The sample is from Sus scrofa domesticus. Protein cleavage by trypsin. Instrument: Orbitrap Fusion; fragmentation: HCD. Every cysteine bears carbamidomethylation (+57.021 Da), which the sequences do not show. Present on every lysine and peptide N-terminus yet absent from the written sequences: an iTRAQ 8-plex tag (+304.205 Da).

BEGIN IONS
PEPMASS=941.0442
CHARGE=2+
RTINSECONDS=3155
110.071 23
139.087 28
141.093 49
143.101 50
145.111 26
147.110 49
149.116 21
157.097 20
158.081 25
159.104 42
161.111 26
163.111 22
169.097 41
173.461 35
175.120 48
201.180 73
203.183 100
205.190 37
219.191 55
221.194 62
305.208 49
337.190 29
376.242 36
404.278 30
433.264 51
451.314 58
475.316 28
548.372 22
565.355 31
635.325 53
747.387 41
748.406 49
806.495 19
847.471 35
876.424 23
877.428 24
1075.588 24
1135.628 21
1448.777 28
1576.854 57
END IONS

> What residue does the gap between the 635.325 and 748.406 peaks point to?
Gap: 113.081 | Match: leucine or isoleucine (L/I) | Residue mass: 113.084

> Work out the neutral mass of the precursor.
1880.074 Da, which is the difference m/z − 1.00728 multiplied by 2.

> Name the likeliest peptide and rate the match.
AGSDLVLDAAVGGK
Certainty: high, 99%

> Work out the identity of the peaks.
{"y1": 451.314, "b4": 635.325, "b2": 433.264, "cleaved tag": 305.208, "b5": 748.406, "b1": 376.242, "b6": 847.471, "y3": 565.355, "b8": 1075.588, "y6": 806.495}

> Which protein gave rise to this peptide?
Titin (A0A480SN35), residues 23836 to 23849; number of other genes with the same peptide: 18.

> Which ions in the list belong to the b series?
b1, b2, b4, b5, b6 and b8.